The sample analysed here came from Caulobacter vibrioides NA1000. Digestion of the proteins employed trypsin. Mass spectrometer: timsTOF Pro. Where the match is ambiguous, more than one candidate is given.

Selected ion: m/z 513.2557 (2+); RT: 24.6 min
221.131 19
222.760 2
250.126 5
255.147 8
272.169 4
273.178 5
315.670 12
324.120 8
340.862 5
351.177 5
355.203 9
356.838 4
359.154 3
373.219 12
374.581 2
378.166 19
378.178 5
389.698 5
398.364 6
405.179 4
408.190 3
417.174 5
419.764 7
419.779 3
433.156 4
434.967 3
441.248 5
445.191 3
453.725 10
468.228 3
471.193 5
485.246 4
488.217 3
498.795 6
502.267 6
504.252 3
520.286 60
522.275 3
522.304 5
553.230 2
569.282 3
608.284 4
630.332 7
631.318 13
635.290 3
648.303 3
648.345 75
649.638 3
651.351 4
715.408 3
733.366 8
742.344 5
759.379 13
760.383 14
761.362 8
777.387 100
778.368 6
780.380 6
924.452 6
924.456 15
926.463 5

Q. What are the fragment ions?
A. 777.387: y6; 648.345: y5; 520.286: y4; 221.131: a2; 378.166: b3; 924.456: y7; 631.318: y5-NH3; 759.379: y6-H2O; 373.219: y3; 315.670: y5-H2O++; 453.725: y7-H2O++; 255.147: y2-NH3; 630.332: y5-H2O; 272.169: y2; 405.179: internal FEQ; 504.252: precursor-H2O++; 488.217: b4-H2O

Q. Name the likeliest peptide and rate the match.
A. TFEQFTPR
How sure: high
Alternative assignments: nothing close